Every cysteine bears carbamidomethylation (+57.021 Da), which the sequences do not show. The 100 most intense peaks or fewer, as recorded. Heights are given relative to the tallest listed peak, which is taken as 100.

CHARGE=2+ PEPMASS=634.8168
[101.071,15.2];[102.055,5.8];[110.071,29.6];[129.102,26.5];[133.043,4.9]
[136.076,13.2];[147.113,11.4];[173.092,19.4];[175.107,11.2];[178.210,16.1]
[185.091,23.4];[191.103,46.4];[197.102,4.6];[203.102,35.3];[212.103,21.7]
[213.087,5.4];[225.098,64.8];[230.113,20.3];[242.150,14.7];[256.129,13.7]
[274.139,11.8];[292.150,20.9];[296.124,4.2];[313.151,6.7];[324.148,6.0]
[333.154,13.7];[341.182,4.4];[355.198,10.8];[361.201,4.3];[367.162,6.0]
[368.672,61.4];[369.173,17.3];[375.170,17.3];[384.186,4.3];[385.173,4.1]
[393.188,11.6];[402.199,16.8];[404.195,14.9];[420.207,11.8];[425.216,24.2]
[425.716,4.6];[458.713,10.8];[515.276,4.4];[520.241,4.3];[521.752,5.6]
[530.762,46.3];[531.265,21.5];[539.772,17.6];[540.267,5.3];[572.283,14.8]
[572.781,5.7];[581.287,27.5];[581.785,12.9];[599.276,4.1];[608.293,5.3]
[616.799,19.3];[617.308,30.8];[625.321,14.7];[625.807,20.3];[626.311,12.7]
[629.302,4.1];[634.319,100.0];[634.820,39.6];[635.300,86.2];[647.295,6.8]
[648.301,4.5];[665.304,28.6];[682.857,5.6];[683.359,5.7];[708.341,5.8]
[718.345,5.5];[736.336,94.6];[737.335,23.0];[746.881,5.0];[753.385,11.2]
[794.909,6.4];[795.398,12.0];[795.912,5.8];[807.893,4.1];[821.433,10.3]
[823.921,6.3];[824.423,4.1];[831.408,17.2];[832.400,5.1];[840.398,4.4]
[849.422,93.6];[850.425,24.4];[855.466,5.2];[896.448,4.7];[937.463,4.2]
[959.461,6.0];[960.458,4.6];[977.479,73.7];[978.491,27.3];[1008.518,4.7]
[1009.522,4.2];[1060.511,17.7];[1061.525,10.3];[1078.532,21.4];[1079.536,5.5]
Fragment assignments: 191.103 y2 +TA; 292.150 y3 +T; 420.207 y4 +Q; 225.098 b2 +HS; 393.188 b4 +PA; 665.304 b7 +GSQ; 333.154 b7++; 736.336 b8 +A; 368.672 b8++; 849.422 b9 +L; 425.216 b9++; 977.479 b10 +Q; 1078.532 b11 +T; 539.772 b11++; 173.092 y2-H2O; 274.139 y3-H2O; 402.199 y4-H2O; 515.276 y5-H2O; 647.295 b7-H2O; 324.148 b7-H2O++; 831.408 b9-H2O; 832.400 b9-NH3; 959.461 b10-H2O; 1060.511 b11-H2O; 530.762 b11-H2O++; 581.287 b12-H2O++; 197.102 a2; 708.341 a8; 821.433 a9; 625.807 precursor-H2O++; 634.820 precursor++; 175.107 int. TT-CO; 185.091 int. SP; 203.102 int. TT; 212.103 int. QT-H2O; 230.113 int. QT; 242.150 int. LQ; 256.129 int. SPA; 313.151 int. SPAG; 101.071 Imm-Q; 110.071 Imm-H; 369.173 b8++ isotope; 425.716 b9++ isotope; 531.265 b11-H2O++ isotope; 540.267 b11++ isotope; 581.785 b12-H2O++ isotope; 626.311 precursor-H2O++ isotope; 648.301 b7-H2O isotope; 737.335 b8 isotope; 850.425 b9 isotope; 960.458 b10-H2O isotope; 978.491 b10 isotope; 1061.525 b11-H2O isotope; 1079.536 b11 isotope
Rank 1: HSPAGSQALQTTA
ID confidence: 0.99
Lower-ranked matches: -
PTMs: none; Bonds covered: 7 of 12; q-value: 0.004; Measured neutral mass: 1267.619 Da; Peptide ends: one end was not made by the enzyme

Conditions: Sample conditions: run type: standard; material: synthetic tryptic peptide pool. Fragmentation by HCD; spectra measured on Orbitrap Fusion ETD. Material: synthetic peptides.